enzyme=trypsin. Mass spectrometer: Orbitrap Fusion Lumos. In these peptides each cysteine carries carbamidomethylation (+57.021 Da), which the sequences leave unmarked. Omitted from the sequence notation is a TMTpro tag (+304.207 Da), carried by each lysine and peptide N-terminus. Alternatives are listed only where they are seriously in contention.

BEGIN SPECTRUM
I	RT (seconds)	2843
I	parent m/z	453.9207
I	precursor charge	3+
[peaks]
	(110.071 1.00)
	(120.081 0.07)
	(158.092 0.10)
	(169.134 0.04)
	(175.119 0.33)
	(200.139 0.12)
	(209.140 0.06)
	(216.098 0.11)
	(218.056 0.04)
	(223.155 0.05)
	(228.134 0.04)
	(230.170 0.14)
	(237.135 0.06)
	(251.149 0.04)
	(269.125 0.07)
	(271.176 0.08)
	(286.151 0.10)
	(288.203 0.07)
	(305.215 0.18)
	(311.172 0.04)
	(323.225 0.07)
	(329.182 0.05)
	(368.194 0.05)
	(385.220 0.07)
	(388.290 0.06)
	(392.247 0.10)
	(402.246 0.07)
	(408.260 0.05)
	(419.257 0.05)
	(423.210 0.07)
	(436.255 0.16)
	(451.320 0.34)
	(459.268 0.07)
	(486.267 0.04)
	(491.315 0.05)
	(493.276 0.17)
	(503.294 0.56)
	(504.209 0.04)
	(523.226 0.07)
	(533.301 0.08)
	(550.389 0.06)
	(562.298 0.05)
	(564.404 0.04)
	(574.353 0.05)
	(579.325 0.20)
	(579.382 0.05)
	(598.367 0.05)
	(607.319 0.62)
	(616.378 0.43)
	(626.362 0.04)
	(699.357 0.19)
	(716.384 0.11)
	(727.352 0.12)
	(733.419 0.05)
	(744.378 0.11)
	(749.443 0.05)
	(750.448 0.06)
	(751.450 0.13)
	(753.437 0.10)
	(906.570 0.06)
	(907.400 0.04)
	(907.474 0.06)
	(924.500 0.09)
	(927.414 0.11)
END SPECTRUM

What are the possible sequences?
MGNHLTNLR
Probability correct: 99%
Alternative assignments: none in contention

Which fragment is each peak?
175.119 y1 | 288.203 y2 | 402.246 y3 | 503.294 y4 | 616.378 y5 | 753.437 y6 | 924.500 y8 | 436.255 b1 | 493.276 b2 | 607.319 b3 | 744.378 b4 | 158.092 y1-NH3 | 271.176 y2-NH3 | 385.220 y3-NH3 | 486.267 y4-NH3 | 598.367 y5-H2O | 907.474 y8-NH3 | 727.352 b4-NH3 | 408.260 a1 | 579.325 a3 | 716.384 a4 | 200.139 internal NL-CO | 216.098 internal TN | 223.155 internal HL-CO | 228.134 internal NL | 251.149 internal HL | 311.172 internal LTN-H2O | 329.182 internal LTN | 110.071 imm(H) | 305.215 tag ion

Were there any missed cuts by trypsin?
Missed sites: 0.